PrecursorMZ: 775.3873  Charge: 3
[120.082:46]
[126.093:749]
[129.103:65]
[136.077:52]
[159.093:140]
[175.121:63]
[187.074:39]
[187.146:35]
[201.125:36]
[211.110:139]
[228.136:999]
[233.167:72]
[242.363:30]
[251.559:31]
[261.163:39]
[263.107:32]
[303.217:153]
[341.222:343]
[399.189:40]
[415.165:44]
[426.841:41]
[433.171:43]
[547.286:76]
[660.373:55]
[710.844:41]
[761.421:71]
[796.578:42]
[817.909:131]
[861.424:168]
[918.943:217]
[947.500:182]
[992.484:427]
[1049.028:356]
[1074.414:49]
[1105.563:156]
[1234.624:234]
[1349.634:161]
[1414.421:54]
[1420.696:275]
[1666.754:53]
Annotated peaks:
y2 +RK 303.217
y4 +ED 547.286
y5 +L 660.373
y6 +T 761.421
y7 +W 947.500
y9 +GT 1105.563
y10 +E 1234.624
y11 +D 1349.634
y12 +A 1420.696
y12++ 710.844
y14++ +TI 817.909
y15++ +S 861.424
y16++ +D 918.943
y17++ +F 992.484
y18++ +L 1049.028
b2 +(ac)-GK 228.136
b3 +L 341.222
y1-H2O 129.103
b2-NH3 211.110
int. AD 187.074
int. LF-CO 233.167
int. LF 261.163
int. FD 263.107
immonium F 120.082
immonium W 159.093
Proposed peptide: (ac)-GKLFDSTIADEGTWTLEDRK - 90%
PTMs: acetylation on the N-terminus
Elemental formula: C102H158N26O36
Precursor error: +3.0 ppm
Matched intensity: 77%
Cleavages seen: 14 of 19
Organism: Homo sapiens

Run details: Source species: Homo sapiens. The digesting enzyme was trypsin. Ion dissociation was performed by HCD.